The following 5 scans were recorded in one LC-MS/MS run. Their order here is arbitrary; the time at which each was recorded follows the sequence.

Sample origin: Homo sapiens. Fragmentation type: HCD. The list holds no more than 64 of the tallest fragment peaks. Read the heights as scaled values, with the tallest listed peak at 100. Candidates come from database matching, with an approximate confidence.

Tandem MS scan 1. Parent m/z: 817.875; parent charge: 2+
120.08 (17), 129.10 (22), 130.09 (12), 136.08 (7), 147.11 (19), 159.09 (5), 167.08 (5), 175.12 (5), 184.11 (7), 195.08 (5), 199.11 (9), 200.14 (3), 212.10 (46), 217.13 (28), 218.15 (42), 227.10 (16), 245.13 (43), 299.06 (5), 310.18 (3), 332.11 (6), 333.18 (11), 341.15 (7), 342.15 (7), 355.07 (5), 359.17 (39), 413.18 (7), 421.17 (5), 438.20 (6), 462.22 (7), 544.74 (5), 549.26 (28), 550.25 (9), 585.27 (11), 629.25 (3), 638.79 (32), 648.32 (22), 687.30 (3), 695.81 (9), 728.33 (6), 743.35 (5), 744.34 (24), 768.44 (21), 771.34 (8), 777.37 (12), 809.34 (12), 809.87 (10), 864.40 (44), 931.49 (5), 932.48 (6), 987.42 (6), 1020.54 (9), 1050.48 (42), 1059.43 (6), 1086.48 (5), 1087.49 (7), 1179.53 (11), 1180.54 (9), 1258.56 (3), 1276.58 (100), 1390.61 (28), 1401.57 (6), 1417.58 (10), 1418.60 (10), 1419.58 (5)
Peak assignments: {"147.11": "y1+", "218.15": "y2+", "333.18": "y3+", "462.22": "y4+", "549.26": "y5+", "648.32": "y6+", "777.37": "y7+", "864.40": "y8+", "1050.48": "y9+", "1179.53": "y10+", "1276.58": "y11+", "638.79": "y11++", "1390.61": "y12+", "695.81": "y12++", "744.34": "y13++", "245.13": "b2+", "359.17": "b3+", "585.27": "b5+", "771.34": "b6+", "987.42": "b8+", "1086.48": "b9+", "1417.58": "b12+", "129.10": "y1-H2O+", "130.09": "y1-NH3+", "200.14": "y2-H2O+", "1258.56": "y11-H2O+", "687.30": "y12-NH3++", "342.15": "b3-NH3+", "217.13": "a2+", "184.11": "int PN-CO", "199.11": "int PE-CO", "212.10": "int PN", "227.10": "int PE", "341.15": "int NPE", "413.18": "int PEW", "728.33": "int PEWSEV", "120.08": "Imm-F", "159.09": "Imm-W", "1087.49": "b9+ isotope", "1418.60": "b12+ isotope"}
Putative peptide: FPNPEWSEVSEDAK
Probability correct: 0.99
Eluted at 42.7 min

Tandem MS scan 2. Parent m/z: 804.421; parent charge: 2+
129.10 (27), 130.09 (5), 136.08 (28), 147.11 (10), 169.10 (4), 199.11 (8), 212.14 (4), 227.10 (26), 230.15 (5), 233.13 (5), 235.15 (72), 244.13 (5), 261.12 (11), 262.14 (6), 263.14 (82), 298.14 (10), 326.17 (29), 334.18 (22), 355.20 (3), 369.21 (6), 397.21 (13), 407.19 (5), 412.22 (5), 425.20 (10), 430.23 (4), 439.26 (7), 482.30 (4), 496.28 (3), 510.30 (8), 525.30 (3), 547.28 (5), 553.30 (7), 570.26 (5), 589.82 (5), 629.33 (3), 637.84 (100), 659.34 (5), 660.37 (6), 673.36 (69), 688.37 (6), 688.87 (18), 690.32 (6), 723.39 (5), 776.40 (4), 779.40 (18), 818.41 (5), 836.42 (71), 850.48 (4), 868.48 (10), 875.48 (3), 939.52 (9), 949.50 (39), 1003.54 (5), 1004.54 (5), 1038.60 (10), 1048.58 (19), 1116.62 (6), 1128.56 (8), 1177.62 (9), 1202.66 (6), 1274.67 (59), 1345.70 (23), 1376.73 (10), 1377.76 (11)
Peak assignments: {"147.11": "y1+", "262.14": "y2+", "425.20": "y3+", "553.30": "y4+", "779.40": "y6+", "836.42": "y7+", "949.50": "y8+", "1048.58": "y9+", "1177.62": "y10+", "1274.67": "y11+", "637.84": "y11++", "1345.70": "y12+", "673.36": "y12++", "263.14": "b2+", "334.18": "b3+", "659.34": "b6+", "129.10": "y1-H2O+", "130.09": "y1-NH3+", "244.13": "y2-H2O+", "407.19": "y3-H2O+", "818.41": "y7-H2O+", "235.15": "a2+", "169.10": "int AP", "199.11": "int PE-CO", "227.10": "int PE", "298.14": "int APE", "326.17": "int PEV", "355.20": "int PEK", "397.21": "int VAPE", "412.22": "int GPEK", "439.26": "int PEVL", "496.28": "int PEVLG", "136.08": "Imm-Y"}
Putative peptide: YVAPEVLGPEKYDK
Probability correct: 0.99
Eluted at 37.7 min

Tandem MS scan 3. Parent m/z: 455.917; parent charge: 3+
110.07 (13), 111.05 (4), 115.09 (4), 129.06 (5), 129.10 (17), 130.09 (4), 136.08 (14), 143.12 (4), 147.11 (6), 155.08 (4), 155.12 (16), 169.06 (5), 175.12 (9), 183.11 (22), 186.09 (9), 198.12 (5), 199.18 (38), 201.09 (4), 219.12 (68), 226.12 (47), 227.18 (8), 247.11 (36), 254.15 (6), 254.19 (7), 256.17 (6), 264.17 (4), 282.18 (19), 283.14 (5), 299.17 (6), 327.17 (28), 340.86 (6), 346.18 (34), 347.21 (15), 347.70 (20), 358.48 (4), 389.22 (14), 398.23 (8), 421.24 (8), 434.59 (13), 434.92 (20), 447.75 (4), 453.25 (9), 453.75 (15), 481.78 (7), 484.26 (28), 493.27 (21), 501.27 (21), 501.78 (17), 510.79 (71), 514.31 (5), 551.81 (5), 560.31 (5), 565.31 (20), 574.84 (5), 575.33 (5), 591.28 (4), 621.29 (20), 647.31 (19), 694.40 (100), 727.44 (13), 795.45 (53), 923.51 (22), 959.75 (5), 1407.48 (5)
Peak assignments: {"175.12": "y1+", "347.21": "y3+", "484.26": "y4+", "299.17": "y5++", "694.40": "y6+", "347.70": "y6++", "795.45": "y7+", "398.23": "y7++", "923.51": "y8+", "510.79": "y9++", "340.86": "y9+++", "560.31": "y10++", "247.11": "b2+", "346.18": "b3+", "389.22": "y7-H2O++", "453.25": "y8-H2O++", "453.75": "y8-NH3++", "501.78": "y9-H2O++", "551.81": "y10-NH3++", "183.11": "b2-CH4SO+", "282.18": "b3-CH4SO+", "501.27": "b9-H2O++", "219.12": "a2+", "434.59": "precursor-CH4SO+++", "198.12": "int PQ-CO", "226.12": "int PQ", "327.17": "int PQT", "110.07": "Imm-H", "434.92": "precursor-CH4SO+++ isotope"}
Putative peptide: M(+15.99)VVPQTPLHTAR
Probability correct: 0.99
Eluted at 32.8 min

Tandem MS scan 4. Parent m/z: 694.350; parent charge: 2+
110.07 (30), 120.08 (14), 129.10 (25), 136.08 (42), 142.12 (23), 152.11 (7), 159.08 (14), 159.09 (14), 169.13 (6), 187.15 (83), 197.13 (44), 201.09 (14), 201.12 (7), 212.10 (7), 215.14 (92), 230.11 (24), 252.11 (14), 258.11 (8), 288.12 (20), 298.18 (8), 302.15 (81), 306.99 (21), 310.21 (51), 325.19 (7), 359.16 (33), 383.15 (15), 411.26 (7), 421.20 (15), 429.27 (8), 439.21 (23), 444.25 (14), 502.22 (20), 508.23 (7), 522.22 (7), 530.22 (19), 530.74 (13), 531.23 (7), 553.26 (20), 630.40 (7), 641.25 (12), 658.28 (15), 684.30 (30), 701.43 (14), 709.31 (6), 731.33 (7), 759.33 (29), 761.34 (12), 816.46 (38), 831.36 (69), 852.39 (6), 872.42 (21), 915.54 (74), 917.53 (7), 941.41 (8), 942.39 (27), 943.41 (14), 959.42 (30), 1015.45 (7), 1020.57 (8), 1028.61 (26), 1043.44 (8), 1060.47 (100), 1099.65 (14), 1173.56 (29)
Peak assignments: {"302.15": "y2+", "439.21": "y3+", "553.26": "y4+", "684.30": "y5+", "831.36": "y6+", "959.42": "y7+", "1060.47": "y8+", "530.74": "y8++", "1173.56": "y9+", "215.14": "b2+", "429.27": "b4+", "421.20": "y3-H2O+", "942.39": "y7-NH3+", "1043.44": "y8-NH3+", "522.22": "y8-NH3++", "197.13": "b2-H2O+", "310.21": "b3-H2O+", "411.26": "b4-H2O+", "187.15": "a2+", "212.10": "int TQ-H2O", "230.11": "int TQ", "252.11": "int NH", "383.15": "int MNH", "444.25": "int TITQ", "508.23": "int TQFM", "530.22": "int FMNH", "110.07": "Imm-H", "120.08": "Imm-F", "159.09": "Imm-W"}
Putative peptide: LTITQFMNHPW
Probability correct: 0.99
Eluted at 56.6 min

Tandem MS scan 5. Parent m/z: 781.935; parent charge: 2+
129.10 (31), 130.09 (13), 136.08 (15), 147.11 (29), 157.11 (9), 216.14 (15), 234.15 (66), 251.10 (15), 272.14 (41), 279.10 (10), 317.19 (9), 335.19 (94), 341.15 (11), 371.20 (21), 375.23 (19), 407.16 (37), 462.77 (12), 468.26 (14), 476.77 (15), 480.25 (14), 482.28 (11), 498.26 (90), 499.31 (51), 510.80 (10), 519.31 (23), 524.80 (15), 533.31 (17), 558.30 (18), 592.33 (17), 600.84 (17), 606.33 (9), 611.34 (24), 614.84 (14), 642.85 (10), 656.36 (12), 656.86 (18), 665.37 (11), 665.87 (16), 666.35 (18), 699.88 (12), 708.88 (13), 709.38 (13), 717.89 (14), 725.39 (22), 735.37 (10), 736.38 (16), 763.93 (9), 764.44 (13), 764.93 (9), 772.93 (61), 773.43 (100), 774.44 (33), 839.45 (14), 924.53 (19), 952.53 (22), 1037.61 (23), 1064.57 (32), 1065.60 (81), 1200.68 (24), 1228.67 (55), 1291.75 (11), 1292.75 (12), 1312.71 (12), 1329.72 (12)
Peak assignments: {"147.11": "y1+", "234.15": "y2+", "335.19": "y3+", "498.26": "y4+", "611.34": "y5+", "1064.57": "y9+", "272.14": "b2+", "371.20": "b3+", "725.39": "b6+", "952.53": "b8+", "476.77": "b8++", "1065.60": "b9+", "533.31": "b9++", "1228.67": "b10+", "614.84": "b10++", "1329.72": "b11+", "665.37": "b11++", "708.88": "b12++", "129.10": "y1-H2O+", "130.09": "y1-NH3+", "216.14": "y2-H2O+", "317.19": "y3-H2O+", "480.25": "y4-H2O+", "482.28": "b4-NH3+", "468.26": "b8-NH3++", "524.80": "b9-NH3++", "656.36": "b11-H2O++", "656.86": "b11-NH3++", "699.88": "b12-H2O++", "924.53": "a8+", "1037.61": "a9+", "1200.68": "a10+", "772.93": "precursor-H2O++", "773.43": "precursor-NH3++", "341.15": "int PEN", "136.08": "Imm-Y", "665.87": "b11++ isotope", "709.38": "b12++ isotope"}
Putative peptide: RDVKPENLLYTSK
Probability correct: 0.99
Eluted at 35.2 min